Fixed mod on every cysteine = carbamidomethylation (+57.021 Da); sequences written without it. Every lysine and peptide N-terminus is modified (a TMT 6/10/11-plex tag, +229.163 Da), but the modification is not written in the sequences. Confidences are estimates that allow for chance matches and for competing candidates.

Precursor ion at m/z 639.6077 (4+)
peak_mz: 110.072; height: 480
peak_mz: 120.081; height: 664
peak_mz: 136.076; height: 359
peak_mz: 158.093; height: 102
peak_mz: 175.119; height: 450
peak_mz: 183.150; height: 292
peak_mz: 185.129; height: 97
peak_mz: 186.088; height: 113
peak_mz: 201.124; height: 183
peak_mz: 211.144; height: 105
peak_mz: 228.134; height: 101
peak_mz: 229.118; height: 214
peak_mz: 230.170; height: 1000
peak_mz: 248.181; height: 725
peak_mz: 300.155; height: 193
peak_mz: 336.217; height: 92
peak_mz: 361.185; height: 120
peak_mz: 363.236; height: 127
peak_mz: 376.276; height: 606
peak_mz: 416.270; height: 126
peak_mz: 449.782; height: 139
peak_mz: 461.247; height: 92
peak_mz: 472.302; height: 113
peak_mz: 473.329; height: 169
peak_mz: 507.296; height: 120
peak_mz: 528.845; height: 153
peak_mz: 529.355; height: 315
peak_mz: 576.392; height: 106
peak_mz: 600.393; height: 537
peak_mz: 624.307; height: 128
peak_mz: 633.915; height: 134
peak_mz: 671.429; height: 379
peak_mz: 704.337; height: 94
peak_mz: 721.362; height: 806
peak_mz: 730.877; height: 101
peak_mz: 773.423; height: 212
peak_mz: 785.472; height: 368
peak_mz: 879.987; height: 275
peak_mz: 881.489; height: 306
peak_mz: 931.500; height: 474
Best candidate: SVLAANLDALVEAQPLPYTNAR
P(correct): 0.90
PTMs: only the fixed ones; Formula: C111[13C]4H188N29[15N]O35; Theoretical neutral mass: 2554.3958 Da; Mass error: +2.3 ppm; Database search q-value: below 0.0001; Protein: Thiol:disulfide interchange protein TxlA (txlA, P35088); Protein positions: 137-158; Organism: Synechococcus elongatus; Order not fixed by the main ion series: S1-V2, L7-Q14, P15-L16, T19-A21
Peak assignments: 136.076 -> imm(Y) | 158.093 -> y(1)-NH3 | 175.119 -> y(1) | 230.170 -> intact tag | 300.155 -> int LDA | 361.185 -> y(6)++ | 416.270 -> b(2) | 461.247 -> y(4) | 529.355 -> b(3) | 600.393 -> b(4) | 624.307 -> y(5) | 671.429 -> b(5) | 704.337 -> y(6)-NH3 | 721.362 -> y(6) | 785.472 -> b(6) | 931.500 -> y(8)

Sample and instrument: Biological source: Synechococcus elongatus PCC 7942 = FACHB-805. The sample: strain: PCC 7942; method: TMT labelling, nanoLC-MS/MS Q Exactive HF-X, HCD DDA; mixed conditions: uninduced, 2 h induced, 4 h induced degron system (3 replicates each). The digestion used trypsin.